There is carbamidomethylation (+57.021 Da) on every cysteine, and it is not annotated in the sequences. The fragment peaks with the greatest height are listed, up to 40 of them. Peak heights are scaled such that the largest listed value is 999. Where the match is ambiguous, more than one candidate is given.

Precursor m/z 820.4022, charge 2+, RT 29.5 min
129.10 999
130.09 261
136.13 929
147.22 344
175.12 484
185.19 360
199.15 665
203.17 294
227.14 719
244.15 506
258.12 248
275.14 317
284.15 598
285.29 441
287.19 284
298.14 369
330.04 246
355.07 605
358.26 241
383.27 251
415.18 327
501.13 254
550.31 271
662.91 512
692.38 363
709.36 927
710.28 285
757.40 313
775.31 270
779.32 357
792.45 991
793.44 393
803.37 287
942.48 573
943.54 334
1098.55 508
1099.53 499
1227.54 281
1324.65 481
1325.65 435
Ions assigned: y1-H2O at 129.10; imm(Y) at 136.13; y1 at 147.22; a2 at 175.12; b2 at 203.17; y2-NH3 at 258.12; y2 at 275.14; b3-H2O at 298.14; y4 at 550.31; y11++ at 662.91; y6 at 779.32; y7 at 942.48; y7 isotope at 943.54; y9 at 1098.55; y10 at 1227.54; y11 at 1324.65; y11 isotope at 1325.65
ID: DSLPEGVYNDQFKK - high, 99%
Calculated monoisotopic mass: 1638.7890 Da; Bonds covered: 9 of 13; Source protein: Lysine--tRNA ligase, heat inducible (lysU, P0A8N6); Order not shown by the fragments: D1-S2, G6-V7, N9-D10, Q11-F12

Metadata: Source species: Escherichia coli. Sample details: material: cell pellet; medium: Mueller-Hinton II broth; time: overnight culture. The peptides result from digestion with trypsin. How were the spectra acquired? On Orbitrap Fusion Lumos, using HCD. Fragment tolerance: 0.5 m/z.